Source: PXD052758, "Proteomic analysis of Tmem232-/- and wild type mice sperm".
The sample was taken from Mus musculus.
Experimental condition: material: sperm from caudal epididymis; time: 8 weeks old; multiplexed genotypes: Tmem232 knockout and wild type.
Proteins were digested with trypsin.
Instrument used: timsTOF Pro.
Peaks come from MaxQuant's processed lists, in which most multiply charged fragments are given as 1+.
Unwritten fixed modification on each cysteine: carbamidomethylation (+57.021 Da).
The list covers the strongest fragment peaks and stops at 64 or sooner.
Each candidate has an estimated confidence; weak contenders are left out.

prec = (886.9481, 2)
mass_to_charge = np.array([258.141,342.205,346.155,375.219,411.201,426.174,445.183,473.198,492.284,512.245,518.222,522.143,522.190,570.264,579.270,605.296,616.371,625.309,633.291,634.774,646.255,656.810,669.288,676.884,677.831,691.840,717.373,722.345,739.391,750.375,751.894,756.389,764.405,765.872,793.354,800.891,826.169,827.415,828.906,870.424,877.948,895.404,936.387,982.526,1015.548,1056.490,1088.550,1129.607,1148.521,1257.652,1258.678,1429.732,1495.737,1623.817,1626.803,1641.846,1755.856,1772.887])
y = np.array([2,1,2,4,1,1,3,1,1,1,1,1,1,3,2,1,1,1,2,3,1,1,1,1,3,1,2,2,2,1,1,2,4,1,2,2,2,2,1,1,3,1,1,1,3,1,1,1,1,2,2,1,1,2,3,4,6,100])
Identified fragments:
375.22: y3
616.37: y5
1257.65: y10
764.41: y13(2+)
1641.85: y14
445.18: b4
1056.49: b9
1626.80: b14
258.14: y2-H2O
1623.82: y14-H2O
346.16: a3
877.95: precursor-H2O(2+)
1772.89: precursor
Candidate: MNQAAELYLTQIVEK plus a sodium ion in place of a proton (+21.982 Da), site not determined, 90%
Observed mass: 1771.882 Da